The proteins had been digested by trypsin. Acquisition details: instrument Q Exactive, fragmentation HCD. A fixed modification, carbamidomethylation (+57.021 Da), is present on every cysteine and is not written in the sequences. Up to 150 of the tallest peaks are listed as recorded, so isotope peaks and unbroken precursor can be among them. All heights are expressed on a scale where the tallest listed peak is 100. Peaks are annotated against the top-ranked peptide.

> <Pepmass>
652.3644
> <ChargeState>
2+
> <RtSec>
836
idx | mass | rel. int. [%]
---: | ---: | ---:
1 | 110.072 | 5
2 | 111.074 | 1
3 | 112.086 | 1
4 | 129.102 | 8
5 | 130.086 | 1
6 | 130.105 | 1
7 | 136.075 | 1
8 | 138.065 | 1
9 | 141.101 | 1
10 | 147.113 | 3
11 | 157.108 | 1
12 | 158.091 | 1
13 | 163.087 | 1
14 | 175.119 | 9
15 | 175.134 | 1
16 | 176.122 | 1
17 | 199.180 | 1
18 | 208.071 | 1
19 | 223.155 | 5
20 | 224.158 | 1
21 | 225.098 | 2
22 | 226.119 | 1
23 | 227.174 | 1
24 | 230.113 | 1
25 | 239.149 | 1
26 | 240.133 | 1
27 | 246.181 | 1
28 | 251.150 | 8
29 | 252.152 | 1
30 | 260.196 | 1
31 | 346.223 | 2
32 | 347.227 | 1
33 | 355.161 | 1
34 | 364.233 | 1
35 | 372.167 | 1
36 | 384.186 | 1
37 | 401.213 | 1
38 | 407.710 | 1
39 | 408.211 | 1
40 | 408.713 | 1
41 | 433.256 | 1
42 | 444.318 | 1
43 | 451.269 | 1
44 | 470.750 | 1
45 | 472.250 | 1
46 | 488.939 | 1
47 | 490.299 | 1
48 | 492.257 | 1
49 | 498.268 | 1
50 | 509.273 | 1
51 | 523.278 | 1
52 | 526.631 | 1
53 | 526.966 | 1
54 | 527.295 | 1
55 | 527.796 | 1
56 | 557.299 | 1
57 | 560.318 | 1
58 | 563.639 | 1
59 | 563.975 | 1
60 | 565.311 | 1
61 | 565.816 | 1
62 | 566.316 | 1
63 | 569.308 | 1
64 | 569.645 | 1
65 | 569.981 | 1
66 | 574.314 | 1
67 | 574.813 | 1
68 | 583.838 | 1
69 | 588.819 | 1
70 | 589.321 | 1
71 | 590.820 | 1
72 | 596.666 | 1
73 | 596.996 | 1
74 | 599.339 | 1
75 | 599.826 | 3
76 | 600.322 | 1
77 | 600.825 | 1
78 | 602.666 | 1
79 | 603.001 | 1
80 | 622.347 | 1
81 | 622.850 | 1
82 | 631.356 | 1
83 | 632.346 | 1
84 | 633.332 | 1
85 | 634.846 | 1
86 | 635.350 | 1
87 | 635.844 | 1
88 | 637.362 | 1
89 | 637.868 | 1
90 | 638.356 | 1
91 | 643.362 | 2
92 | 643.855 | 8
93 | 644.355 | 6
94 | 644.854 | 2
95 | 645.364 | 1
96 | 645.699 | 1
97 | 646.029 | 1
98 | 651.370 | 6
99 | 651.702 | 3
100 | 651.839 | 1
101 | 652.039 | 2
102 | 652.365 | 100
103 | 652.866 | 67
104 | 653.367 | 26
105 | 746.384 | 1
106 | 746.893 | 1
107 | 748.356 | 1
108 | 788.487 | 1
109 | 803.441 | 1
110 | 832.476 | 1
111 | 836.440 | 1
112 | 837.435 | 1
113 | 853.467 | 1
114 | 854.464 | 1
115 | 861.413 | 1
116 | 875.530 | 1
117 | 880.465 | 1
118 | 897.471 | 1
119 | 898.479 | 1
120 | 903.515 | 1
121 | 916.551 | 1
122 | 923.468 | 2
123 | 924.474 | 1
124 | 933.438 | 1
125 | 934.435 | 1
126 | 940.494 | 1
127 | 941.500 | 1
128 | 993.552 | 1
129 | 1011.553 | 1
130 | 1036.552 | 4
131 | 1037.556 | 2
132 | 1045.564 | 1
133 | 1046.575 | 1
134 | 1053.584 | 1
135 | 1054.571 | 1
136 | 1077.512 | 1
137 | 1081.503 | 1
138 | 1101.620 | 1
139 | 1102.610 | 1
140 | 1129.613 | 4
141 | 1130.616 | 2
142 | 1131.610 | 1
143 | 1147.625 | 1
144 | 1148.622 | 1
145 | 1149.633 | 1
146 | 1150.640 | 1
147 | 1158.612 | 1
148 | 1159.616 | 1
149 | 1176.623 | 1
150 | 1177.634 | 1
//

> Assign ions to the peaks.
y1+ +R	175.119
y3+ +PE	401.213
y4+ +A	472.250
y7+ +PQR	853.467
y8+ +S	940.494
y8++	470.750
y9+ +L	1053.584
y9++	527.295
y10++ +L	583.838
b2+ +HL	251.150
b3+ +L	364.233
b4+ +S	451.269
b7+ +PQR	832.476
b8+ +A	903.515
b10+ +PE	1129.613
b10++	565.311
y1-H2O+	157.108
y1-NH3+	158.091
y3-NH3+	384.186
y7-NH3+	836.440
y8-NH3+	923.468
y9-NH3+	1036.552
y10-NH3+	1149.633
b3-H2O+	346.223
b4-H2O+	433.256
a2+	223.155
a10+	1101.620
prec-H2O++	643.362
prec-NH3++	643.855
prec++	652.365
int. LL-CO	199.180
int. PQ	226.119
int. LL	227.174
imm H	110.072
imm R-NH3	112.086
imm H isotope	111.074
y1+ isotope	176.122
a2+ isotope	224.158
b2+ isotope	252.152
b3-H2O+ isotope	347.227
y9++ isotope	527.796
prec-NH3++ isotope	644.355
prec-NH3++ 2nd isotope	644.854
prec++ isotope	652.866
prec++ 2nd isotope	653.367
y7+ isotope	854.464
y8-NH3+ isotope	924.474
y8+ isotope	941.500
y9-NH3+ isotope	1037.556
b10+ isotope	1130.616
b10+ 2nd isotope	1131.610
y10-NH3+ isotope	1150.640

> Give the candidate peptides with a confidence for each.
1) HLLSPQRAPER (0.99)

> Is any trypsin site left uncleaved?
Yes; the enzyme missed 1, after R7.